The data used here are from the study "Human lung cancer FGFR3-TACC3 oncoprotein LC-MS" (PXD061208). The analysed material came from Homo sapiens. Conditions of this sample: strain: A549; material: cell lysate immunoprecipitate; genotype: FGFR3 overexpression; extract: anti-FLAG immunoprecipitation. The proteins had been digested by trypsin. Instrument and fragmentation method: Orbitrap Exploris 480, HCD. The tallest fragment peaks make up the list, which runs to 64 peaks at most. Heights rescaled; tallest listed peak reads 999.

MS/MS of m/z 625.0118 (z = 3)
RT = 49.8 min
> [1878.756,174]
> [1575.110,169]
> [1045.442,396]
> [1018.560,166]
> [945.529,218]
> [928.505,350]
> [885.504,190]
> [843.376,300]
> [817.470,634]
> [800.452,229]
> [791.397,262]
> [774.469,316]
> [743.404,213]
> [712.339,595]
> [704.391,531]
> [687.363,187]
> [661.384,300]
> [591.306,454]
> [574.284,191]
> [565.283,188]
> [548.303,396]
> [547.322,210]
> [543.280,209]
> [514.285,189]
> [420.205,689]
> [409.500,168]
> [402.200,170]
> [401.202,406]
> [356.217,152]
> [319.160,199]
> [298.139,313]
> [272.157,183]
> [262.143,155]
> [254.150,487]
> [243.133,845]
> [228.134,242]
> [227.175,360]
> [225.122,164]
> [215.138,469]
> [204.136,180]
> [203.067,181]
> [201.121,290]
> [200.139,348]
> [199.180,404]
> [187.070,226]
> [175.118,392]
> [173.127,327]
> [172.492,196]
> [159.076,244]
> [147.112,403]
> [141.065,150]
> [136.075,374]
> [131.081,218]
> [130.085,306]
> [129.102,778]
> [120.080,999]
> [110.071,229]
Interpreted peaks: [(129.10, "y1-H2O"), (130.09, "y1-NH3"), (131.08, "a2"), (141.07, "b2-H2O"), (147.11, "y1"), (159.08, "b2"), (254.15, "b3-H2O"), (272.16, "b3"), (319.16, "y3"), (356.22, "IEI internal"), (401.20, "b4"), (402.20, "y4-H2O"), (420.21, "y4"), (514.29, "b5"), (574.28, "y5-NH3"), (591.31, "y5"), (687.36, "y6-NH3"), (704.39, "y6"), (800.45, "y7-NH3"), (817.47, "y7"), (945.53, "y8")]
Best candidate: GTIEILSDVQLIK(carb)TGDK (confidence 90%)
Error: -3.6 ppm; Bond coverage: 11 of 16; Observed mass: 1872.014 Da